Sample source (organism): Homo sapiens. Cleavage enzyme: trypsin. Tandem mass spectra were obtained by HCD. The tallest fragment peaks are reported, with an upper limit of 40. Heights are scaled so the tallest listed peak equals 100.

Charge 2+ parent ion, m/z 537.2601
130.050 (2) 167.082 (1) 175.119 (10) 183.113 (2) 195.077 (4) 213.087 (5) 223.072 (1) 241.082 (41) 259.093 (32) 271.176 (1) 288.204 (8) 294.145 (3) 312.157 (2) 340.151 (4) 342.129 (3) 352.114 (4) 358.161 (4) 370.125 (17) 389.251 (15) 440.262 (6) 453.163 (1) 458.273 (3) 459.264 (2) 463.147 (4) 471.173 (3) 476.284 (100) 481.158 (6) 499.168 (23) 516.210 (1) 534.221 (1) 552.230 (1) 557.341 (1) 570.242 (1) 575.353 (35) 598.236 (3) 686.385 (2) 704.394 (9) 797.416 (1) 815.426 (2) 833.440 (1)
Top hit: [Gln->pyro-Glu]-QEEEVSTLR (99%)
Chemical formula: C44H72N12O19
Calculated mass: 1072.5037 Da
Error: +1.8 ppm
Share of listed intensity explained: 91%
Organism: Homo sapiens
Measured neutral mass: 1072.506 Da
Residues the ladder does not order: Q1-E2
Fragment annotation: [(175.119, "y1"), (213.087, "a2"), (223.072, "b2-H2O"), (241.082, "b2"), (259.093, "int(EE)"), (271.176, "y2-NH3"), (288.204, "y2"), (340.151, "int(EEV-H2O)"), (342.129, "a3"), (352.114, "b3-H2O"), (358.161, "int(EEV)"), (370.125, "b3"), (389.251, "y3"), (458.273, "y4-H2O"), (471.173, "a4"), (476.284, "y4"), (481.158, "b4-H2O"), (499.168, "b4"), (557.341, "y5-H2O"), (570.242, "a5"), (575.353, "y5"), (598.236, "b5"), (686.385, "y6-H2O"), (704.394, "y6"), (815.426, "y7-H2O"), (833.440, "y7")]